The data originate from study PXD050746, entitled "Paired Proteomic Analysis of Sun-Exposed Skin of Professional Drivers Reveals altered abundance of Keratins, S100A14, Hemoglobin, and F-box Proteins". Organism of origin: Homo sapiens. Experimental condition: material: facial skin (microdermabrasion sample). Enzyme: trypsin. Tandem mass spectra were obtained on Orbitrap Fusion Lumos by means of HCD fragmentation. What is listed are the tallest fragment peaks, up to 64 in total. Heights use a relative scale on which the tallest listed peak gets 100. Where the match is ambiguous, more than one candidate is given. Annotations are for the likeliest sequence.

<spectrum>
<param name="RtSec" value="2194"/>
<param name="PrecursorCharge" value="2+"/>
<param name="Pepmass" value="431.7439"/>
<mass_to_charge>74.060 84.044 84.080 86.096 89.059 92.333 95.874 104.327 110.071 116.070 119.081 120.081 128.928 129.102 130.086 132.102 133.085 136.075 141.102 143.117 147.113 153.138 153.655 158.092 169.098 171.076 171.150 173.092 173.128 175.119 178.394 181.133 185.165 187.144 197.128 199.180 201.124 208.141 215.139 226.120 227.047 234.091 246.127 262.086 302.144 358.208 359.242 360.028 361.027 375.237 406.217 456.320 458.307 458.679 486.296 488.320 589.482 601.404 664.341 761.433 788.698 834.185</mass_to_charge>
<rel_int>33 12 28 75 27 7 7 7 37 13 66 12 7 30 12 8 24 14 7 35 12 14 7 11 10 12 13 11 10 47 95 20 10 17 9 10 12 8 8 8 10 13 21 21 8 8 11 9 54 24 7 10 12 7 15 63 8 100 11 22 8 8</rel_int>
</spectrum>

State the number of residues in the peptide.
7 residues.

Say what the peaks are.
175.119 = y1, 375.237 = y3, 488.320 = y4, 601.404 = y5, 761.433 = y6, 262.086 = b2, 158.092 = y1-NH3, 358.208 = y3-NH3, 74.060 = a1, 234.091 = a2, 86.096 = imm(L/I)

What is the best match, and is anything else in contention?
* TC[Carbamidomethyl]LLTVR (0.98)

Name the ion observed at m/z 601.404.
For m/z 601.404, the assignment is y5: the last 5 residues (LLTVR), charge 1+.

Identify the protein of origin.
Cytosolic phospholipase A2 beta (PLA2G4B, P0C869), residues 9 to 15.

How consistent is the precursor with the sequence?
Theoretical m/z 431.7444; mass error -1.1 ppm.